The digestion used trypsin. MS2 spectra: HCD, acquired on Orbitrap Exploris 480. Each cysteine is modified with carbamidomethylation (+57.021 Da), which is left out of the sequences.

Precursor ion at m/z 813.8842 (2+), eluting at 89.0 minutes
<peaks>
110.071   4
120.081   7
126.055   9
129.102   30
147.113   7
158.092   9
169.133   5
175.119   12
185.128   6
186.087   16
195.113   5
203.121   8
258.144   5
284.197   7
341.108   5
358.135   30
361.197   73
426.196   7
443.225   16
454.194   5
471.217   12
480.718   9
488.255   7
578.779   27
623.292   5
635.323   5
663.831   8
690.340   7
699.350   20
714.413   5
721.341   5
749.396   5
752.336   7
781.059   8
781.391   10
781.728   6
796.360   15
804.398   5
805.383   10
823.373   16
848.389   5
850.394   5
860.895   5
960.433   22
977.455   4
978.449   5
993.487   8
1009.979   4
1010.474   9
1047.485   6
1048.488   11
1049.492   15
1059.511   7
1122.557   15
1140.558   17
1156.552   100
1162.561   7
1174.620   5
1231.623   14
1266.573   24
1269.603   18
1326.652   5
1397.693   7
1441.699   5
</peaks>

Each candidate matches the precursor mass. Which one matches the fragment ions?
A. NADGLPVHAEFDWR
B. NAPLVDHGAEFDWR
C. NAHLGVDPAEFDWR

Option A.

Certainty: near certain, 99%
Peak identities: 175.119 y1; 361.197 y2; 623.292 y4; 752.336 y5; 823.373 y6; 960.433 y7; 480.718 y7++; 1156.552 y9; 578.779 y9++; 635.323 y10++; 1326.652 y11; 663.831 y11++; 721.341 y12++; 186.087 b2; 358.135 b4; 471.217 b5; 804.398 b8; 1266.573 b12; 341.108 b4-NH3; 454.194 b5-NH3; 158.092 a2; 443.225 a5; 110.071 imm(H); 120.081 imm(F)
Probably co-isolated: MVKEFEDAAFALEK (2+), giving 147.113 y1; 488.255 b4; 993.487 y9; 1140.558 y10; 1269.603 y11; 1397.693 y12